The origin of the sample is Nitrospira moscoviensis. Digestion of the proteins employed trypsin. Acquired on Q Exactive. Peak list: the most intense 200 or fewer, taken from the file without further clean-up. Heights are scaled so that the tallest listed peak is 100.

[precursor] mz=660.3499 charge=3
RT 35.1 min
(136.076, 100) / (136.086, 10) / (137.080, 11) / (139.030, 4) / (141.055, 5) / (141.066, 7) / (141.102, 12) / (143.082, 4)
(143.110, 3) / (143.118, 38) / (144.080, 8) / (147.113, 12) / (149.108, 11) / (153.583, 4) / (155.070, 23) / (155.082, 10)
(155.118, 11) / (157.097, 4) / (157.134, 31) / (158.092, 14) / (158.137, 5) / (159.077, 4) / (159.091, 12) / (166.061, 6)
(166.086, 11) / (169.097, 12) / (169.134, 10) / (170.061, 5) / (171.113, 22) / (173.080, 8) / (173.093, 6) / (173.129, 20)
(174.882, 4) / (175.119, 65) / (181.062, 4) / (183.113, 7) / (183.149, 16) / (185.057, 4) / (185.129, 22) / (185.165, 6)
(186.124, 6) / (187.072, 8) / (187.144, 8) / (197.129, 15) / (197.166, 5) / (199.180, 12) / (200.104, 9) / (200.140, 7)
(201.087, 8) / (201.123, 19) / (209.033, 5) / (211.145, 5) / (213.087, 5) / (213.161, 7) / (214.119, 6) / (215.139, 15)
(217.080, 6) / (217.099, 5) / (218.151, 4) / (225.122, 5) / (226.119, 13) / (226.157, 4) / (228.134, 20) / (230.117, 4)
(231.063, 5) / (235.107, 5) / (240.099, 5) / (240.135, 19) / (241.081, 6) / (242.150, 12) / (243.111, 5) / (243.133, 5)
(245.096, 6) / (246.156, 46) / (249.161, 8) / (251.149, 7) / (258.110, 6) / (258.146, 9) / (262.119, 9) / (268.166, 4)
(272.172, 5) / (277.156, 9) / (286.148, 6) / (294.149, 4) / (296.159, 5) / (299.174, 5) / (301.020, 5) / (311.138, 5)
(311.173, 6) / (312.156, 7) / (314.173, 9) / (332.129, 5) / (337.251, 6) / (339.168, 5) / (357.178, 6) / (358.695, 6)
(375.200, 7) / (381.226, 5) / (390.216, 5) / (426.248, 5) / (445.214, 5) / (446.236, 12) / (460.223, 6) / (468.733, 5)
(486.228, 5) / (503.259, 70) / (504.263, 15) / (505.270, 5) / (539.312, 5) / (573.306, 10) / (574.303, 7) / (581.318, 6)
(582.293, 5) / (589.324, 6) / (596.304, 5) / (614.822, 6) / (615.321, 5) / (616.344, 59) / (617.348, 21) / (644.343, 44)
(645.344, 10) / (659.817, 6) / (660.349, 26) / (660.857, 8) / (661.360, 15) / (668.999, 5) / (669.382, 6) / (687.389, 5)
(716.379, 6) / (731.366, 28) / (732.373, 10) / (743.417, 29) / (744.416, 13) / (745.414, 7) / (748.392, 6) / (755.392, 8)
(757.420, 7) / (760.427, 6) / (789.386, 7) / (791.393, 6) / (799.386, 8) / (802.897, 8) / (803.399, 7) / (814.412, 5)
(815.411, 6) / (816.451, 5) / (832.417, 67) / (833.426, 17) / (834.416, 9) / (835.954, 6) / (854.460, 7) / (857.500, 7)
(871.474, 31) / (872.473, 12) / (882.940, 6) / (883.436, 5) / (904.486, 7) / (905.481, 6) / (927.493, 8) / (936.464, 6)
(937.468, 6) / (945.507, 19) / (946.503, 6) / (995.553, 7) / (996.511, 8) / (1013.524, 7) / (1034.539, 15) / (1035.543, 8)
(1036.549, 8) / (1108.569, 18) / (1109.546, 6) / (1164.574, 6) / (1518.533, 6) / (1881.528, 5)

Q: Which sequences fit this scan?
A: KMAELAVQYLTDLGAEAR
Confidence: 0.98

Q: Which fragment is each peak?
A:
- 136.076: immonium Y
- 503.259: y5
- 832.417: y8
- 175.119: y1
- 616.344: y6
- 246.156: y2
- 644.343: b6
- 143.118: internal AV-CO
- 157.134: internal LA-CO
- 871.474: b8
- 743.417: b7
- 731.366: y7
- 660.349: parent³⁺
- 171.113: internal AV
- 185.129: internal LA
- 617.348: y6+i
- 228.134: internal VQ
- 945.507: y9
- 1108.569: y10
- 833.426: y8+i
- 215.139: internal LT
- 1034.539: b9
- 197.129: internal LT-H2O
- 504.263: y5+i
- 158.092: y1-NH3
- 744.416: b7+i
- 872.473: b8+i
- 446.236: y4
- 242.150: internal LGA
- 137.080: immonium Y+i
- 732.373: y7+i
- 645.344: b6+i
- 573.306: b5
- 314.173: internal AEL
- 277.156: internal YL
- 927.493: y9-H2O
- 187.144: internal LT-CO
- 1035.543: b9+i
- 1036.549: b9+2i
- 201.087: internal AE
- 249.161: internal YL-CO
- 200.140: internal VQ-CO
- 375.200: y3
- 745.414: b7+2i
- 258.110: internal GAE
- 357.178: y7-H2O²⁺
- 946.503: y9+i
- 460.223: b4
- 217.080: internal TD
- 173.093: internal AE-CO
- 505.270: y5+2i
- 158.137: internal LA-CO+i
- 225.122: internal EL-H2O
- 814.412: y8-H2O
- 240.099: internal GAE-H2O
- 299.174: internal AVQ
- 486.228: y5-NH3
- 243.133: internal EL
- 332.129: internal MAE
- 445.214: internal MAEL
- 296.159: internal AEL-H2O

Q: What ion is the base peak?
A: Ion immonium Y is the peak at m/z 136.076: the immonium ion of tyrosine.

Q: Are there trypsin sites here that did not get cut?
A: Total missed: 1 (after K1).

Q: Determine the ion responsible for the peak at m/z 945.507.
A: For m/z 945.507, the assignment is y9: the last 9 residues (LTDLGAEAR), charge 1+.

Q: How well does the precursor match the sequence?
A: The theoretical m/z is 660.3471, which gives an error of +4.3 ppm.